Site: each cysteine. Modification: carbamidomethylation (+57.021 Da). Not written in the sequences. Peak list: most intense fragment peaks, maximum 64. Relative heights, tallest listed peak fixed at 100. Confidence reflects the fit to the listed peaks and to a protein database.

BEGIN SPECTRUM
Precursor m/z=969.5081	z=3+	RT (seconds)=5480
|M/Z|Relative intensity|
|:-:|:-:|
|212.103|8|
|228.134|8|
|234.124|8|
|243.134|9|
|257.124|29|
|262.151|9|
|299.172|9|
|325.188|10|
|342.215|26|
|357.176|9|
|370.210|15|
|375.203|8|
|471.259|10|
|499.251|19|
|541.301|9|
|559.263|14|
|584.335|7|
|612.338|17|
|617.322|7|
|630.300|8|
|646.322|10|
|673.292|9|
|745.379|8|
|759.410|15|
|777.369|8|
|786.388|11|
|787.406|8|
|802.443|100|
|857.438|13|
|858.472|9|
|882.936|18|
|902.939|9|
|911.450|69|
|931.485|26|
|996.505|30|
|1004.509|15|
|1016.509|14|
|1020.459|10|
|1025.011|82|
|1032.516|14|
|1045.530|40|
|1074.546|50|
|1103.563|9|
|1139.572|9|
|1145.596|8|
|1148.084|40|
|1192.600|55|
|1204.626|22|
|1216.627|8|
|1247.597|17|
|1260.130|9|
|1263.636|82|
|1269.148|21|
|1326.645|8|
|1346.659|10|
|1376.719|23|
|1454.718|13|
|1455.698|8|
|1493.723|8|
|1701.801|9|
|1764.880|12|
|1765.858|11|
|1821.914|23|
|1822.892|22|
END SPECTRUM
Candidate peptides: {"AAGGIELFVGGIGPD(-h2o)GHIAFNEPGSSLVSR": "fairly high"}
PTMs: dehydration on D15
Precursor error: +10.4 ppm
Matched intensity: 74%
Cleavages seen: 16 of 29
Source protein: Glucosamine-6-phosphate deaminase 1 (GNPDA1, P46926)
Location: 127-156
Observed mass: 2905.502 Da
Peak labels: 802.443 (y8), 1025.011 (y21++), 1263.636 (y12), 911.450 (y18++), 1192.600 (y11), 1074.546 (y22++), 1045.530 (y10), 1148.084 (y23++), 996.505 (y20++), 257.124 (b4), 342.215 (a5), 931.485 (y9), 1376.719 (y13), 1204.626 (y24++), 1269.148 (y25++), 499.251 (b6), 882.936 (y17++), 612.338 (b7), 759.410 (b8), 370.210 (b5), 1016.509 (y21-NH3++), 1764.880 (y17), 325.188 (int(GIGP)), 471.259 (a6), 243.134 (int(IE)), 541.301 (int(PGSSLV)), 1139.572 (y23-NH3++), 1260.130 (y25-H2O++), 858.472 (b9), 262.151 (y2), 357.176 (int(GGIE)), 299.172 (int(AGGI)), 902.939 (y18-NH3++), 228.134 (int(GGI))

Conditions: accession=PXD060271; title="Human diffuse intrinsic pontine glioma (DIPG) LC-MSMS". Organism(s): Homo sapiens. Peptides were produced with trypsin as the protease. Instrument: Q Exactive HF; fragmentation: HCD.